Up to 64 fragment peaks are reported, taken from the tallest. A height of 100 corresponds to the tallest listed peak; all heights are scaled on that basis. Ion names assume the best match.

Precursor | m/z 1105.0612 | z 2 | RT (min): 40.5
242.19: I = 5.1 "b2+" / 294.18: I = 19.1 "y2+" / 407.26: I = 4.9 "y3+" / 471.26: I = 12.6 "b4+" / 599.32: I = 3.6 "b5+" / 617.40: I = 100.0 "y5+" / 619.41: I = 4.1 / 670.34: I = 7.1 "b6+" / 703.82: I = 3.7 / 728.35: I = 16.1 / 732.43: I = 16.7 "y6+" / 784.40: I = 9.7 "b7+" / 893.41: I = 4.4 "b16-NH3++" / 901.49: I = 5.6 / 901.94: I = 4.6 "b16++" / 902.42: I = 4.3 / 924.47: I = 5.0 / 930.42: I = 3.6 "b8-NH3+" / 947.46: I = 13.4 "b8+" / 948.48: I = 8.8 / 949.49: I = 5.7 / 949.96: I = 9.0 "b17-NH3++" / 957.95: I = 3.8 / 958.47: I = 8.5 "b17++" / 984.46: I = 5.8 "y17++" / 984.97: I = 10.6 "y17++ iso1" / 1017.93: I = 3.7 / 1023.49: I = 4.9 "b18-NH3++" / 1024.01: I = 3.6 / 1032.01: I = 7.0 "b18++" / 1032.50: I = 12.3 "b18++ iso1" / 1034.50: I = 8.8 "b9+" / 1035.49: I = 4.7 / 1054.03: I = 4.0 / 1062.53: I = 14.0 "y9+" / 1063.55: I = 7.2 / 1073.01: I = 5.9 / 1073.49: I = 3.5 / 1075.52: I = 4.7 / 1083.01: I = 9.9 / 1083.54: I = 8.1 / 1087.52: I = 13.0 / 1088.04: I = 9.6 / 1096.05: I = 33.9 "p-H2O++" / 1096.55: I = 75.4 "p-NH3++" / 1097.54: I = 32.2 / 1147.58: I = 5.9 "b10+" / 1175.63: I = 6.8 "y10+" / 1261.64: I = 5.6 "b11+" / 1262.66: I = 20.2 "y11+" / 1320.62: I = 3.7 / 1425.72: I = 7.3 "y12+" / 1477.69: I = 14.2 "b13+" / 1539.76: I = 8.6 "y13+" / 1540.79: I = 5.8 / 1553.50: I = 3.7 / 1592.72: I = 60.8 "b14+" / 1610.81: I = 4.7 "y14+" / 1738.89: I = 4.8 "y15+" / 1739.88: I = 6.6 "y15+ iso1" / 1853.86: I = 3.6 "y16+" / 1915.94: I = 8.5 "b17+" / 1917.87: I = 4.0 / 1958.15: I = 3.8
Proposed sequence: LKNDQANYSLNTDDPLIFK 99%
Modified residues: none; Formula: C98H153N25O33; Precursor mass error: +0.7 ppm; Intensity explained: 75%; Measured neutral mass: 2208.108 Da; Order not fixed by the main ion series: L1-K2, T12-D13, P15-L16

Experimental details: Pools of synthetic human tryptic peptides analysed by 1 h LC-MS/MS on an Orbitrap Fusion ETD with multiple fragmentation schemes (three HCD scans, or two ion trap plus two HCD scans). Experimental condition: run type: standard. Fragmentation was done with HCD. The sample consists of synthetic peptides.